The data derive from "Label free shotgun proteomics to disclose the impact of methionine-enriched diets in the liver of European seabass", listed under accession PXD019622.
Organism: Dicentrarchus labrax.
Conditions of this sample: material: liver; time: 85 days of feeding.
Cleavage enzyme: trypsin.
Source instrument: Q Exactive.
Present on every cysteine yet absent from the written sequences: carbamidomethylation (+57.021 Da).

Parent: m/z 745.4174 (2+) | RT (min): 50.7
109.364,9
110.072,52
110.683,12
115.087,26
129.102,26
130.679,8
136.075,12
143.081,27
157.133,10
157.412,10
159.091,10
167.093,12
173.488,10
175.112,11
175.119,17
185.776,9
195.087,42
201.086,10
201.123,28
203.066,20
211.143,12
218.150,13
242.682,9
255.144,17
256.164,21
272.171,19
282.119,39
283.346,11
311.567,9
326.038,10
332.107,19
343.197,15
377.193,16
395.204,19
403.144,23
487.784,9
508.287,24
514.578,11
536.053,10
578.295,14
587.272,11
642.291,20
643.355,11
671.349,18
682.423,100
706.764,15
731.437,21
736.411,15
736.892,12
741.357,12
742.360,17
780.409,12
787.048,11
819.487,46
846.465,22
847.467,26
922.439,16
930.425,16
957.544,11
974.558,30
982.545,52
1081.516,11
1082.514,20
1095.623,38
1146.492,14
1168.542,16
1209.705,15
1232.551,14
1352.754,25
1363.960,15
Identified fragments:
175.119	y(1)
272.171	y(2)
682.423	y(6)
819.487	y(7)
982.545	y(8)
1095.623	y(9)
1352.754	y(12)
195.087	b(2)
282.119	b(3)
395.204	b(4)
508.287	b(5)
671.349	b(6)
255.144	y(2)-NH3
377.193	b(4)-H2O
167.093	a(2)
643.355	a(6)
736.411	precursor-H2O++
201.123	SI internal
211.143	LP internal
110.072	H immonium
136.075	Y immonium
Possible sequences: {"HGSIIYHPSLLPR": "confident, 99%"}
Chemical formula: C69H108N20O17; Precursor error: +0.1 ppm; Backbone bonds with an ion: 9 of 12; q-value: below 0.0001; Source protein: formyltetrahydrofolate dehydrogenase (aldh1l1, A0A8C4HCS5); Protein positions: 143-155; Organism: Dicentrarchus labrax; Neutral mass: 1488.820 Da
Further peaks fit a co-eluting peptide: AALSGTGGMVGYGM[Oxidation]AK, 2+, precursor 743.85. Ions: b(2) 143.081, y(2) 218.150, b(3) 256.164, b(4) 343.197, y(6) 642.291, y(7) 741.357